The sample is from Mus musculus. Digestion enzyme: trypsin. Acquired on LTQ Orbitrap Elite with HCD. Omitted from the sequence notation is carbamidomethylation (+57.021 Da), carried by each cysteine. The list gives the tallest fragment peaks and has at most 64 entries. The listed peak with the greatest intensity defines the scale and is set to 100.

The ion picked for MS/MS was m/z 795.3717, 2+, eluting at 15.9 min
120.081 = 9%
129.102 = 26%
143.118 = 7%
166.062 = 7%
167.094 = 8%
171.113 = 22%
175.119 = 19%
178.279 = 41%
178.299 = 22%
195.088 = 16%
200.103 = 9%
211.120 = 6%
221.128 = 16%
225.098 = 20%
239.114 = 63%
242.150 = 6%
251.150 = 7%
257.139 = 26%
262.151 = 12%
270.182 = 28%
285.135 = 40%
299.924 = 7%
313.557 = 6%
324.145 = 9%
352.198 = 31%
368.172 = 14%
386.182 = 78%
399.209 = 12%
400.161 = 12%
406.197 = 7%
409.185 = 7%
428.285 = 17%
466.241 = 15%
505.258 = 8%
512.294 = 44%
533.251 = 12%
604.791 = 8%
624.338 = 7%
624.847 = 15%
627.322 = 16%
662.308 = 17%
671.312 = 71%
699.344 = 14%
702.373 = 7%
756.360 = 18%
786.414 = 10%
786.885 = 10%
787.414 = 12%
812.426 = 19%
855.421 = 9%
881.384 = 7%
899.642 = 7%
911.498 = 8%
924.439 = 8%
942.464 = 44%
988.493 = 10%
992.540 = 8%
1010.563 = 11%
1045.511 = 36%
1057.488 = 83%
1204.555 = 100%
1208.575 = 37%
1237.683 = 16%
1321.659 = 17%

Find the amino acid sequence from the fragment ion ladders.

Neutral mass 1588.729 Da (precursor m/z 795.3717, 2+).

y-ion ladder, read starting at the C-terminus, from H2O plus a proton (19.018):
y1 175.119: +156.101 = R
y2 262.151: +87.032 = S
y3 399.209: +137.058 = H
y4 512.294: +113.085 = L/I
y5 627.322: +115.028 = D
y6 756.360: +129.038 = E
y8 942.464: +186.104 = a gap consistent with S + V
y9 1057.488: +115.024 = D
y10 1204.555: +147.067 = F
Last y ion to whole peptide (MH+): 385.18 = a stretch that the mass alone does not identify

b-ion ladder, read starting at the N-terminus, from a single proton (1.007):
b? 386.182: +385.175 = a stretch that the mass alone does not identify
b? 533.251: +147.069 = F

These singly charged ions give only part of the sequence: [385.175]FD[186.104]EDLHSR. Each L may be isoleucine.

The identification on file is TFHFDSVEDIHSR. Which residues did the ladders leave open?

385.175 Da is TFH, whose residues add up to 385.175.
186.104 Da is SV, whose residues add up to 186.100.
The peptide's calculated mass is 1588.727 Da.

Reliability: confident, 99%
Assigned peaks:
1204.555 y10
1057.488 y9
386.182 b3
671.312 y11^2+
942.464 y8
512.294 y4
285.135 int FH
257.139 int FH-CO
225.098 int HS
175.119 y1
756.360 y6
662.308 y11-H2O^2+
221.128 a2
627.322 y5
368.172 b3-H2O
400.161 int HFD
399.209 y3
262.151 y2
533.251 b4
120.081 immonium F
505.258 a4
251.150 int IH